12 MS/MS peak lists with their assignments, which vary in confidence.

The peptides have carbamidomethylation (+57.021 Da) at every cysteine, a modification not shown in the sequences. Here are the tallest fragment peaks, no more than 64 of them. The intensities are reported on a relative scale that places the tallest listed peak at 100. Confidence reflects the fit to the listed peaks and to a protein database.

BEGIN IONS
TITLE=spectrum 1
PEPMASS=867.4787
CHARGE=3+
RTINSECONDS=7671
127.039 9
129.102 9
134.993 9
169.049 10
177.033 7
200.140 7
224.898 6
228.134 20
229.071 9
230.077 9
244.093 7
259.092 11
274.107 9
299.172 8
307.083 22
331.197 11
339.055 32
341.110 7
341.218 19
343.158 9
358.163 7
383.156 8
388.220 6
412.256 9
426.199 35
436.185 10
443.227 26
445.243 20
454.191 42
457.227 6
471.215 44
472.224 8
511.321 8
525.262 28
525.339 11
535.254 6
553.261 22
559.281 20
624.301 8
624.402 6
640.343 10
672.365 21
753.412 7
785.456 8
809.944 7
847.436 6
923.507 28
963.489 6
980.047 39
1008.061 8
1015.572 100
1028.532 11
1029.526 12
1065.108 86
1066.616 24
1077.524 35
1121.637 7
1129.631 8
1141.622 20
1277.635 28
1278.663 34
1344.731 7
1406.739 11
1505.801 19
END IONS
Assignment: GADNLVAINLIVQHIQDILNGGPSK at M+1 (confidence 0.90)
Elemental formula: C114H191N33O36
Calculated mass: 2598.4129 Da
Protein's organism: Homo sapiens
Residues the ladder does not order: G1-D3, N9-L10, Q16-D17, P23-K25
Assignments: 1015.572 y19 2+; 1065.108 y20 2+; 471.215 b5; 454.191 b5-NH3; 980.047 y18 2+; 1278.663 y12; 923.507 y17 2+; 443.227 a5; 553.261 b6-NH3; 672.365 y7; 559.281 y6; 1141.622 y11; 228.134 NL internal; 445.243 y5; 341.218 INL internal; 1505.801 y14; 331.197 y3; 1406.739 y13; 1028.532 y10; 412.256 AINL internal; 343.158 DNL internal; 129.102 y1-H2O; 230.077 DN internal; 624.301 b7-NH3; 299.172 AIN internal; 785.456 y8; 341.110 b4-NH3; 753.412 y14 2+; 244.093 b3; 200.140 NL-CO internal; 1121.637 y21 2+; 809.944 y15 2+; 388.220 y4

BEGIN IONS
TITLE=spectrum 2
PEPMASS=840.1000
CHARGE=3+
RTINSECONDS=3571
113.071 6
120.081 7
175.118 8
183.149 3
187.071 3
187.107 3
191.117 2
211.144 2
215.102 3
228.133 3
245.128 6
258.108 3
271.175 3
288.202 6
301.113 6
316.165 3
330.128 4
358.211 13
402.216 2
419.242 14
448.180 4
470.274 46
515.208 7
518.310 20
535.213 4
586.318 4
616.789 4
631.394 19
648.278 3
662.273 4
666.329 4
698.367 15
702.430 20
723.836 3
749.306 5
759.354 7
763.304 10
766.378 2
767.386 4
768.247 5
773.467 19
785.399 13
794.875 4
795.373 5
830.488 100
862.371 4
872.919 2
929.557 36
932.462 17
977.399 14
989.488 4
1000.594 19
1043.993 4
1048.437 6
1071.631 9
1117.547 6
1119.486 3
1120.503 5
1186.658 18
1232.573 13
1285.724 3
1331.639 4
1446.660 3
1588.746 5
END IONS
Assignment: [Acetyl]-AFPLPMSFGQDVDAAVGAALVMLR (confidence 0.99)
Elemental formula: C114H180N28O32S2
Calculated mass: 2517.2760 Da
Protein's organism: Homo sapiens
Residues the ladder does not order: A1-D11
Assignments: 830.488 y8; 929.557 y9; 702.430 y6; 518.310 y4; 631.394 y5; 1000.594 y10; 773.467 y7; 1186.658 y12; 419.242 y3; 358.211 FPL internal; 1071.631 y11; 175.118 y1; 120.081 imm. F; 288.202 y2; 245.128 FP internal; 301.113 GQD internal; 448.180 FGQD internal; 330.128 DVD internal; 258.108 DAA internal; 648.278 PMSFGQ internal; 1285.724 y13; 215.102 DV internal; 187.071 DA internal; 183.149 PL-CO internal; 228.133 AVG internal; 187.107 DV-CO internal; 271.175 y2-NH3; 211.144 PL internal; 402.216 y3-NH3

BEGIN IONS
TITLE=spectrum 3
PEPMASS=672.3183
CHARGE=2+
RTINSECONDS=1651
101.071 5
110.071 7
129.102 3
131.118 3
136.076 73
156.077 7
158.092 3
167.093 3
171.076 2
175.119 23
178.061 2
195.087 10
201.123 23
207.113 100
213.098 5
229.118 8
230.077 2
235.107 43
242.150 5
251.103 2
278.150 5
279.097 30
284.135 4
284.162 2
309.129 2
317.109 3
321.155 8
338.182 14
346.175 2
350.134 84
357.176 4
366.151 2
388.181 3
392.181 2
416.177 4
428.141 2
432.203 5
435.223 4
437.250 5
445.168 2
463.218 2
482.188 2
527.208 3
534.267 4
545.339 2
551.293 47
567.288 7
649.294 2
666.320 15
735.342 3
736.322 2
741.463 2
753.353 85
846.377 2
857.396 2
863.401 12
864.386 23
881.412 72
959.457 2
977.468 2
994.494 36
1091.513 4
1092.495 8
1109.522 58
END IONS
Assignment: AYDLQSDNVYR (confidence 0.99)
Elemental formula: C58H86N16O21
Calculated mass: 1342.6153 Da
Protein's organism: Homo sapiens
Residues the ladder does not order: A1-Y2
Assignments: 207.113 a2; 753.353 y6; 350.134 b3; 136.076 imm. Y; 881.412 y7; 1109.522 y9; 551.293 y4; 235.107 b2; 994.494 y8; 279.097 YD internal; 864.386 y7-NH3; 175.119 y1; 201.123 DL-CO internal; 666.320 y5; 338.182 y2; 863.401 y7-H2O; 321.155 y2-NH3; 229.118 DL internal; 1092.495 y9-NH3; 437.250 y3; 101.071 imm. Q; 432.203 y7-H2O 2+; 242.150 LQ internal; 357.176 DLQ internal; 416.177 SDNV internal; 435.223 a4; 1091.513 y9-H2O; 534.267 y4-NH3; 317.109 SDN internal; 158.092 y1-NH3; 735.342 y6-H2O; 463.218 b4; 251.103 YD-CO internal; 392.181 YDL internal; 230.077 DN internal; 736.322 y6-NH3; 649.294 y5-NH3; 445.168 QSDN internal; 977.468 y8-NH3

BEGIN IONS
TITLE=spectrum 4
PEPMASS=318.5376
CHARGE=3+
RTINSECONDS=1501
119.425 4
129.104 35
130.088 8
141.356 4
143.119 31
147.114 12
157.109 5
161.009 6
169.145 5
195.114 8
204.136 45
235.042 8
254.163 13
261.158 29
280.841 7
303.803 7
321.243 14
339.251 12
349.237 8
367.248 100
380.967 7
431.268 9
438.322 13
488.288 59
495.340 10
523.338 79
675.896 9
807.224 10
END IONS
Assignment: RPIVGLGGGK (confidence 0.99)
Elemental formula: C42H76N14O11
Calculated mass: 952.5818 Da
Protein's organism: Homo sapiens
Residues the ladder does not order: R1-P2, L6-G7
Assignments: 367.248 b3; 523.338 b5; 488.288 y6; 204.136 y2; 129.104 y1-H2O; 261.158 y3; 254.163 b2; 339.251 a3; 147.114 y1; 431.268 y5; 349.237 b3-H2O; 130.088 y1-NH3

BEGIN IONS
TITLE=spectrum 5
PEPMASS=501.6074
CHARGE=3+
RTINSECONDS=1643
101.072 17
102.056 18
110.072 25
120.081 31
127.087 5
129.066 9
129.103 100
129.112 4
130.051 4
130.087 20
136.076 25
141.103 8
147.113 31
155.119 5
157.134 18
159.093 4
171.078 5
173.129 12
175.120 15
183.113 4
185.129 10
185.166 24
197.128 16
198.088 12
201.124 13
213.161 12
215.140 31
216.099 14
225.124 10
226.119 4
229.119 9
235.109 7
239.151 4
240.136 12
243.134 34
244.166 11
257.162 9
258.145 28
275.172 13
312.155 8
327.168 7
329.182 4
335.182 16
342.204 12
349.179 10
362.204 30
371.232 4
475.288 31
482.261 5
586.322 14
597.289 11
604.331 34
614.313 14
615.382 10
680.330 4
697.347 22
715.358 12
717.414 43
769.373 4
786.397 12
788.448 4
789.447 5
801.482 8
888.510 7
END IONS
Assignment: KELENTALELSQK (confidence 0.99)
Elemental formula: C64H111N17O24
Calculated mass: 1501.7988 Da
Protein's organism: Homo sapiens
Residues the ladder does not order: K1-E2, E4-N5
Assignments: 129.103 y1-H2O; 717.414 y6; 604.331 y5; 475.288 y4; 147.113 y1; 362.204 y3; 258.145 b2; 697.347 b6-H2O; 130.087 y1-NH3; 102.056 imm. E; 101.072 imm. Q; 586.322 y5-H2O; 614.313 b5; 275.172 y2; 786.397 b7; 715.358 b6; 240.136 b2-H2O; 597.289 b5-NH3; 349.179 b6-H2O 2+; 257.162 y2-H2O; 482.261 b4-H2O; 371.232 b3; 329.182 LSQ internal; 769.373 b7-NH3; 788.448 y7

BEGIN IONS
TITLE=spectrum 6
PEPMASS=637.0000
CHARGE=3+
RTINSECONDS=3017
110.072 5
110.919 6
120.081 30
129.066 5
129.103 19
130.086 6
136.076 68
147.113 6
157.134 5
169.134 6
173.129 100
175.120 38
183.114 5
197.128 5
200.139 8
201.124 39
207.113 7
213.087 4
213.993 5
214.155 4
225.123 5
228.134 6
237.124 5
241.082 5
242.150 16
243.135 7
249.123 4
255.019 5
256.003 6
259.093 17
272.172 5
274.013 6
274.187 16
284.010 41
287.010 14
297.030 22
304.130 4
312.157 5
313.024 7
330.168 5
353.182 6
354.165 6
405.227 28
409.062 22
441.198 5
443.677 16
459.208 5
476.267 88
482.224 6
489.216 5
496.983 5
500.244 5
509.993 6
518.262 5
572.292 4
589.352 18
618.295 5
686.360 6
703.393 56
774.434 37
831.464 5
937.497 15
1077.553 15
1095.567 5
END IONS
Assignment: SLEELQIGTYANIAMVR at M+1 (confidence 0.80) / SLEELQ[Deamidated]IGTYANIAMVR (confidence 0.10)
Protein's organism: Homo sapiens
Assignments (best match): 173.129 a2; 476.267 y4; 136.076 imm. Y; 703.393 y6; 201.124 b2; 175.120 y1; 774.434 y7; 405.227 y3; 589.352 y5; 259.093 EE internal; 274.187 y2; 242.150 LQ internal; 1077.553 y10-H2O; 937.497 y8; 200.139 NI-CO internal; 243.135 LE internal; 686.360 y6-NH3; 228.134 NI internal; 312.157 b3-H2O; 241.082 EE-H2O internal; 459.208 b4; 330.168 b3; 225.123 LE-H2O internal; 1095.567 y10; 183.114 b2-H2O; 441.198 b4-H2O; 214.155 LQ-CO internal; 572.292 b5

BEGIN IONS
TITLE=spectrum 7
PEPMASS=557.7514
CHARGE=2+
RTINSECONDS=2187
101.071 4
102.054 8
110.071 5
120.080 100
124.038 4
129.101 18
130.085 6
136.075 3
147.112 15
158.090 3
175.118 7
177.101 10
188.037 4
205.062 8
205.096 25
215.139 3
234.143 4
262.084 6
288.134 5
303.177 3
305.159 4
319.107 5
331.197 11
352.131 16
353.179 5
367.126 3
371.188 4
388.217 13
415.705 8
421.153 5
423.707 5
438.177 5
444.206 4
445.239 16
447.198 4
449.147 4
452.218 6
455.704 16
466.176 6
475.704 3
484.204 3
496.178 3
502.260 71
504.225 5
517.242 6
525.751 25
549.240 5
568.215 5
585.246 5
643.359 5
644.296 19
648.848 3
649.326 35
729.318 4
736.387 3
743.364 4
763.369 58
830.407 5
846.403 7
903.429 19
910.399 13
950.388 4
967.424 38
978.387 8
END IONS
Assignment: FGM[Oxidation]NFGGGPSK (confidence 0.99)
Elemental formula: C49H71N13O15S
Calculated mass: 1113.4913 Da
Protein's organism: Homo sapiens
Residues the ladder does not order: none
Assignments: 120.080 imm. F; 502.260 y6; 763.369 y8; 967.424 y10; 649.326 y7; 205.096 b2; 525.751 parent-CH4SO 2+; 903.429 y10-CH4SO; 129.101 y1-H2O; 455.704 y9 2+; 352.131 b3; 445.239 y5; 147.112 y1; 388.217 y4; 910.399 y9; 331.197 y3; 177.101 a2; 205.062 GM[Oxidation] internal; 846.403 y9-CH4SO; 466.176 b4; 130.085 y1-NH3; 262.084 M[Oxidation]N internal; 549.240 parent-NH3 2+; 288.134 b3-CH4SO; 438.177 a4; 423.707 y9-CH4SO 2+; 319.107 GM[Oxidation]N internal; 371.188 y4-NH3; 234.143 y2; 950.388 b10-H2O; 449.147 b4-NH3; 475.704 y10-NH3 2+

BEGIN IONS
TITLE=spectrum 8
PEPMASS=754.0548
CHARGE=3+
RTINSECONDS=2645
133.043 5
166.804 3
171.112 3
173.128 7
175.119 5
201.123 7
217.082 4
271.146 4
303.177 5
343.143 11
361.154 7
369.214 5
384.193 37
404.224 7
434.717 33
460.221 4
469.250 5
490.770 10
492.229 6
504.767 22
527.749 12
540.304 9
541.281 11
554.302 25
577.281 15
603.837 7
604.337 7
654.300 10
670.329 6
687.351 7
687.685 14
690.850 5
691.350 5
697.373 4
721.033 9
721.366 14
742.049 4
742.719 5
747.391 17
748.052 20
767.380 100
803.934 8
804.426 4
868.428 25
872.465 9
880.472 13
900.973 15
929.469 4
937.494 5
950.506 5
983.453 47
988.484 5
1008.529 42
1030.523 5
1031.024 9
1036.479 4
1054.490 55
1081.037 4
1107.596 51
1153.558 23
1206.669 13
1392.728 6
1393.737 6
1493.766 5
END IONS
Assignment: VTCVGHIIGAVVADTPEHTQR (confidence 0.99)
Elemental formula: C96H158N30O31S
Calculated mass: 2259.1430 Da
Protein's organism: Homo sapiens
Residues the ladder does not order: none
Assignments: 767.380 b7; 1054.490 y9; 1107.596 b11; 983.453 y8; 1008.529 b10; 384.193 b7 2+; 434.717 y7 2+; 554.302 b11 2+; 868.428 y7; 1153.558 y10; 504.767 b10 2+; 748.052 parent-H2O 3+; 747.391 b15 2+; 577.281 y10 2+; 900.973 y17 2+; 687.685 y19 3+ isotope; 721.366 y20 3+ isotope; 880.472 b8; 1206.669 b12; 527.749 y9 2+; 541.281 y4; 343.143 b3-H2O; 654.300 b6; 872.465 y16 2+; 721.033 y20 3+; 1031.024 y19 2+ isotope; 803.934 y15 2+; 173.128 a2; 687.351 y19 3+; 201.123 b2; 604.337 b12 2+ isotope; 603.837 b12 2+; 361.154 b3; 404.224 y3; 1393.737 b14 isotope; 1392.728 b14; 492.229 y8 2+; 670.329 y5; 1030.523 y19 2+; 1493.766 b15; 175.119 y1; 950.506 y18 2+; 303.177 y2; 133.043 imm. C(cam); 691.350 y13 2+ isotope; 690.850 y13 2+; 937.494 b9; 469.250 b9 2+; 1081.037 y20 2+; 460.221 b4; 217.082 DT internal; 271.146 y4 2+; 1036.479 y9-H2O; 171.112 IG internal

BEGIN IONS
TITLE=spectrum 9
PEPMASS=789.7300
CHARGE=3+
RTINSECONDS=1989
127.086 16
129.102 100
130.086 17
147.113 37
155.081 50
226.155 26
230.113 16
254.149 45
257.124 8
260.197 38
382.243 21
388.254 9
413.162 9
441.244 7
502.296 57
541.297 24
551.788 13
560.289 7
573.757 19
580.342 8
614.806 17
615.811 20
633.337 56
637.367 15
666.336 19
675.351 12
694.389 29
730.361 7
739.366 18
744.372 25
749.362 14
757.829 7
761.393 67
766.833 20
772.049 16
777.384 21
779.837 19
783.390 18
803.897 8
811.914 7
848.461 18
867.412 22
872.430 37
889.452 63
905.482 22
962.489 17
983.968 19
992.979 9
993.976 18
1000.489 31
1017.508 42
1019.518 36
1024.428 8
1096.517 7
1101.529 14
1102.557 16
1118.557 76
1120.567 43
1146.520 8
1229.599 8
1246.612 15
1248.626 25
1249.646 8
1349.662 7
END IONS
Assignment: GPVKPTGGPGGGGTQTQQQMNQLK at M+1 (confidence 0.90)
Elemental formula: C98H164N32O34S
Calculated mass: 2365.1808 Da
Protein's organism: Homo sapiens
Residues the ladder does not order: G1-P2, P5-T6, P9-G10
Assignments: 129.102 y1-H2O; 1118.557 y9; 761.393 y6; 889.452 y7; 502.296 y4; 633.337 y5; 155.081 b2; 254.149 b3; 1120.567 b14; 1017.508 y8; 260.197 y2; 872.430 y7-NH3; 147.113 y1; 1019.518 b13; 1000.489 y8-NH3; 694.389 b8; 226.155 a3; 744.372 y6-NH3; 1248.626 b15; 905.482 b11; 382.243 b4; 615.811 b15-H2O 2+; 983.968 y20-H2O 2+; 666.336 b16-H2O 2+; 739.366 b17 2+; 848.461 b10; 783.390 parent-H2O 3+; 614.806 y10-H2O 2+; 130.086 y1-NH3; 962.489 b12; 1102.557 b14-H2O; 127.086 a2; 230.113 TQ internal; 1246.612 y10; 637.367 b7; 1101.529 y9-NH3; 551.788 b14-H2O 2+; 675.351 b16 2+; 388.254 y3; 992.979 y20 2+; 580.342 b6; 1229.599 y10-NH3; 257.124 QQ internal; 730.361 b17-H2O 2+; 1349.662 b16

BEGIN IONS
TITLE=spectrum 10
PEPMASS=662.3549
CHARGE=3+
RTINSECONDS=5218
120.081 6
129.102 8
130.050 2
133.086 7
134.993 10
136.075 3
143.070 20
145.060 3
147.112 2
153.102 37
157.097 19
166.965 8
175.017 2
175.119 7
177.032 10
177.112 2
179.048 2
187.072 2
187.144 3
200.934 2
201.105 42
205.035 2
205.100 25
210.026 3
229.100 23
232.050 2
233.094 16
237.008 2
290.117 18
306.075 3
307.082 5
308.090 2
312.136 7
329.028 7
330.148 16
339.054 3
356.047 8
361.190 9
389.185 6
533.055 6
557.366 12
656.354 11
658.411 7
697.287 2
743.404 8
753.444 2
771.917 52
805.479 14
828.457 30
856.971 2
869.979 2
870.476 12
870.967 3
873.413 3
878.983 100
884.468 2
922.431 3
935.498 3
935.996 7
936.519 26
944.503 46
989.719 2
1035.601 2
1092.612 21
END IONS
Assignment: PMTLGYWNIRGLAHSIR (confidence 0.90)
Elemental formula: C90H141N27O22S
Calculated mass: 1984.0465 Da
Protein's organism: Homo sapiens
Residues the ladder does not order: Y6-I16
Assignments: 878.983 y15 2+; 771.917 y13 2+; 944.503 y16 2+; 201.105 a2; 828.457 y14 2+; 205.100 MT-CO internal; 229.100 b2; 330.148 b3; 233.094 MT internal; 870.476 y15-NH3 2+; 656.354 parent-H2O 3+; 743.404 y12 2+; 175.119 y1; 935.996 y16-NH3 2+; 312.136 b3-H2O; 935.498 y16-H2O 2+; 136.075 imm. Y; 869.979 y15-H2O 2+

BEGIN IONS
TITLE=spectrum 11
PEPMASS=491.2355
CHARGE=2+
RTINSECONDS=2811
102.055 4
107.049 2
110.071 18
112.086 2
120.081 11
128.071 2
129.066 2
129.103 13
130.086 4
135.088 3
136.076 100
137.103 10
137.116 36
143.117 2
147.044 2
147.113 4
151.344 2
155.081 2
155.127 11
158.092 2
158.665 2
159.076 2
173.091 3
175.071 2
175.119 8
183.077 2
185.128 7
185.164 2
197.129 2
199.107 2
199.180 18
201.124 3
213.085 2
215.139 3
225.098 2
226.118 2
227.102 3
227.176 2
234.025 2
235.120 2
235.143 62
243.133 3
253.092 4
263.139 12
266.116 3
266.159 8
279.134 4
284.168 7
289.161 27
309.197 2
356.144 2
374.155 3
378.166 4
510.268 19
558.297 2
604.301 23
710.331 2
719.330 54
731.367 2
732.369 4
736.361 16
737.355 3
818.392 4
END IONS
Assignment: YVDLSDNR (confidence 0.95)
Elemental formula: C41H64N12O16
Calculated mass: 980.4563 Da
Protein's organism: Homo sapiens
Residues the ladder does not order: L4-D6
Assignments: 136.076 imm. Y; 235.143 a2; 719.330 y6; 289.161 y2; 604.301 y5; 263.139 b2; 175.119 y1; 378.166 b3; 818.392 y7; 201.124 LS internal; 158.092 y1-NH3; 112.086 imm. R-NH3

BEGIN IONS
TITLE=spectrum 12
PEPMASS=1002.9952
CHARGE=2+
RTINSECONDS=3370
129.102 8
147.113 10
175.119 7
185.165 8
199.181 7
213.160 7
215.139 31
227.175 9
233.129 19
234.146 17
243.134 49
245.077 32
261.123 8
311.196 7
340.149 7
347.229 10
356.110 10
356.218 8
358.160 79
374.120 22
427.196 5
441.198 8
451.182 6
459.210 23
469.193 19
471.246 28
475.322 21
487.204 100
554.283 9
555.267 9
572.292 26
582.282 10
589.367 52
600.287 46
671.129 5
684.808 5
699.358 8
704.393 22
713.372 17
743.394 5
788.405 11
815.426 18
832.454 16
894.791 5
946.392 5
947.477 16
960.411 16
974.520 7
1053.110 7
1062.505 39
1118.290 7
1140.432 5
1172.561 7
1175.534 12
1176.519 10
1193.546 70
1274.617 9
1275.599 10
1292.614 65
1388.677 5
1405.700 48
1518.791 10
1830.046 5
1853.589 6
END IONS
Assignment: LEDEILVMDDQN[Deamidated]NKLSK (confidence 0.90) / LEDEILVMDDQNN[Deamidated]KLSK (confidence 0.05)
Elemental formula: C84H141N21O33S
Calculated mass: 2003.9721 Da
Protein's organism: Homo sapiens
Residues the ladder does not order: L1-E2
Assignments (best match): 487.204 b4; 358.160 b3; 1193.546 y10; 1292.614 y11; 589.367 y5; 243.134 b2; 1405.700 y12; 600.287 b5; 1062.505 y9; 245.077 ED internal; 215.139 a2; 471.246 DEIL internal; 572.292 a5; 459.210 a4; 374.120 EDE internal; 704.393 y6; 475.322 y4; 469.193 b4-H2O; 815.426 y7-NH3; 713.372 b6; 234.146 y2; 832.454 y7; 947.477 y8; 1175.534 y10-H2O; 1518.791 y13; 347.229 y3; 1275.599 y11-NH3; 582.282 b5-H2O; 1176.519 y10-NH3; 356.110 EDE-H2O internal; 147.113 y1; 227.175 IL internal; 356.218 EIL internal; 185.165 LV-CO internal; 129.102 y1-H2O; 199.181 IL-CO internal; 340.149 b3-H2O; 213.160 LV internal; 1388.677 y12-NH3

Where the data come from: The sample originates from Homo sapiens. The protease used was trypsin. Fragmentation | HCD.